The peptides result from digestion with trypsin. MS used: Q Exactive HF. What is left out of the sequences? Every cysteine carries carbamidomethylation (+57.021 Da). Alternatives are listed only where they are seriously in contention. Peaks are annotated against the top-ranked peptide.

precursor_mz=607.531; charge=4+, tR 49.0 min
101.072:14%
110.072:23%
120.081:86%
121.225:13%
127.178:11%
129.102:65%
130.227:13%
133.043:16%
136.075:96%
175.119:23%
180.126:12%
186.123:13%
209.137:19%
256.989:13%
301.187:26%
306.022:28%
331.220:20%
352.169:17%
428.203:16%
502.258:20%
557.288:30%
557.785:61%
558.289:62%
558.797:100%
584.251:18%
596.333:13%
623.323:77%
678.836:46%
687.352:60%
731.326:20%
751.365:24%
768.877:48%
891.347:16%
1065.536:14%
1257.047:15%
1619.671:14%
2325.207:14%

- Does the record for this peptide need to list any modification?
  Yes. Reportable: oxidation on M4.

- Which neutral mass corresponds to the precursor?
  The value is 2426.095 Da, the product of (m/z − 1.00728) and 4.

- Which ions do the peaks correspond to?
  y1 175.119; y2 331.220; y8²⁺ 502.258; y9²⁺ 558.797; y10²⁺ 623.323; y11²⁺ 687.352; y12²⁺ 768.877; b5 584.251; b7 891.347; y11-NH3²⁺ 678.836; imm. Q 101.072; imm. H 110.072; imm. F 120.081; imm. C(cam) 133.043; imm. Y 136.075

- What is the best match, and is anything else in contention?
  VAHM[Oxidation]EFCYQELCQLAAERR
Reliability: almost certain

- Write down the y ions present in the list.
  y1, y2, y8, y9, y10, y11 and y12.

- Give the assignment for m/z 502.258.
  m/z 502.258, ion y8²⁺, the last 8 residues (CQLAAERR), charge 2+.

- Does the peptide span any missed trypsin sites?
  1 (after R18).